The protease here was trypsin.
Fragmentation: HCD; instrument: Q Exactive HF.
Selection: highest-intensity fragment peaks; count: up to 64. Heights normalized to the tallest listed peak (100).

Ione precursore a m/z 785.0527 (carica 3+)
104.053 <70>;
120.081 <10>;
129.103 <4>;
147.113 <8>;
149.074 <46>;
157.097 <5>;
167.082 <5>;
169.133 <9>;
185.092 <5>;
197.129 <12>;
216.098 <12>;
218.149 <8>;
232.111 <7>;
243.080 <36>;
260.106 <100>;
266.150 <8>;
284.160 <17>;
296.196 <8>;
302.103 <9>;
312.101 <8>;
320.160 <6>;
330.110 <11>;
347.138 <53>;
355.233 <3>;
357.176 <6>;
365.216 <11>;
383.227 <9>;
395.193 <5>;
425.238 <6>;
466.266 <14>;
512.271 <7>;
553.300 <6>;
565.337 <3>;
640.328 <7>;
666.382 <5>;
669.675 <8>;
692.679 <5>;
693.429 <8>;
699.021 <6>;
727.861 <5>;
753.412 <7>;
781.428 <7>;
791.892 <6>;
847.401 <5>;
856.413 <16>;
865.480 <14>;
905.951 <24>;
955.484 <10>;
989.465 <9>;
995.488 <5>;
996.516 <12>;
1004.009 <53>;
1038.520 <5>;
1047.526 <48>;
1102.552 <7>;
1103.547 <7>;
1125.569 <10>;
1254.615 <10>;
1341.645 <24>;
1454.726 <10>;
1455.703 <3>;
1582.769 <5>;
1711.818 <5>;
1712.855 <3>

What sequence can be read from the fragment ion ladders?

The uncharged mass of the precursor at m/z 785.0527 (3+) is 2352.136 Da.

y-ion series, C-terminus onward, starting at 19.018 (water plus a proton):
y1 147.113: +128.095 = K
y2 218.149: +71.036 = A
y3 365.216: +147.067 = F
y4 466.266: +101.050 = T
y5 565.337: +99.071 = V
y6 693.429: +128.092 = K
y8 865.480: +172.051 = a gap consistent with D + G
y9 996.516: +131.036 = M
y10 1125.569: +129.053 = E
y11 1254.615: +129.046 = E
y12 1341.645: +87.030 = S
y13 1454.726: +113.081 = L/I
y14 1582.769: +128.043 = Q
y15 1711.818: +129.049 = E
Last y ion to MH+: 641.33 = a gap of unknown composition

b ladder, read from the N-terminal end, beginning with a proton (1.007):
b2 260.106: +259.099 = a gap consistent with C(+57.02) + V, or M + Q
b3 347.138: +87.032 = S

Across the two ladders, b 347.138 to the complement of y 1711.818: 295.19 = a gap of unknown composition

Together the steps give (259.099 Da)S(295.19 Da)EQLSEEM(172.051 Da)KVTFAK, with each open stretch written as its mass. Leu and Ile weigh the same, so both are written L.

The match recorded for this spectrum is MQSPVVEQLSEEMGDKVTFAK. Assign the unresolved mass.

259.099: MQ, 259.099 by calculation
295.19: PVV, 295.190 by calculation
172.051: GD, 172.048 by calculation
The peptide's calculated mass is 2352.134 Da.

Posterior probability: 0.99
Peak annotations:
y1: 147.11
y2: 218.15
y3: 365.22
y4: 466.27
y5: 565.34
y6: 693.43
y8: 865.48
y9: 996.52
y10: 1125.57
y11: 1254.62
y12: 1341.65
y13: 1454.73
y13++: 727.86
y14: 1582.77
y14++: 791.89
y15: 1711.82
y15++: 856.41
y16++: 905.95
y17++: 955.48
y18++: 1004.01
y18+++: 669.68
y19++: 1047.53
b2: 260.11
b3: 347.14
y1-H2O: 129.10
y15-H2O++: 847.40
y19-H2O++: 1038.52
y20-H2O++: 1102.55
b2-NH3: 243.08
b3-NH3: 330.11
b9-NH3: 995.49
a2: 232.11
int(SP-CO): 157.10
int(SP-H2O): 167.08
int(PV-CO): 169.13
int(SP): 185.09
int(PV): 197.13
int(QS): 216.10
int(SPV-H2O): 266.15
int(SPV): 284.16
int(PVV): 296.20
int(TFA): 320.16
int(VEQ): 357.18
int(SPVV): 383.23
int(PVVE): 425.24
int(PVVEQ): 553.30
int(PVVEQL): 666.38
immonium M: 104.05
immonium F: 120.08